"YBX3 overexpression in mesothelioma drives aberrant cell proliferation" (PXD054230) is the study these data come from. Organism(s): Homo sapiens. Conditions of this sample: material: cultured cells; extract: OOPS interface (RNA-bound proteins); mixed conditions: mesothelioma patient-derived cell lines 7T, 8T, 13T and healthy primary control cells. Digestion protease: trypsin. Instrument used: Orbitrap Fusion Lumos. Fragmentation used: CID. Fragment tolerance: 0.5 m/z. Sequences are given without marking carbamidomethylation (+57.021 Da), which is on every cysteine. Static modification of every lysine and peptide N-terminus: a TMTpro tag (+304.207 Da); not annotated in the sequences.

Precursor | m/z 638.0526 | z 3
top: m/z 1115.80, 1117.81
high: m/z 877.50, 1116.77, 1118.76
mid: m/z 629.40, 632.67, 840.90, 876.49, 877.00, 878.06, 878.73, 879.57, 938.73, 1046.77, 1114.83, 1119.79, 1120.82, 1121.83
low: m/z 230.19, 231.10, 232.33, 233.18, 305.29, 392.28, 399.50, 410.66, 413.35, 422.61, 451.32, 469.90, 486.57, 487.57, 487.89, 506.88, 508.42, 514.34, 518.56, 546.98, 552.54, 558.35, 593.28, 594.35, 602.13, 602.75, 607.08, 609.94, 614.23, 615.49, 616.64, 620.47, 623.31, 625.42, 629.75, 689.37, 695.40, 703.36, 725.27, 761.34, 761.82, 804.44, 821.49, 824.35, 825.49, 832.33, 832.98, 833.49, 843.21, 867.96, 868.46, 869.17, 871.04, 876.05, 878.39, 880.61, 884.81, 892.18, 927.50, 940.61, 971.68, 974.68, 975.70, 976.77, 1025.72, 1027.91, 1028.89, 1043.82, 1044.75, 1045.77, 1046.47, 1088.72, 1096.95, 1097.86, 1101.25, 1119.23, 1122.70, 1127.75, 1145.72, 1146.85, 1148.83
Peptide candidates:
  SKNPGPSQGK	high
Modifications: only the fixed ones | Elemental formula: C65[13C]21H145N17[15N]6O24 | Calculated mass: 1911.1359 Da | Precursor mass error: +0.0 ppm | Bonds covered: 6 of 9 | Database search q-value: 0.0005 | Protein match: Transcriptional regulator ATRX (ATRX, P46100) | Organism: Homo sapiens
Assignments: 451.32 is y1 | 508.42 is y2 | 877.50 is y6 | 974.68 is y7 | 1088.72 is y8 | 392.28 is b1 | 938.73 is b3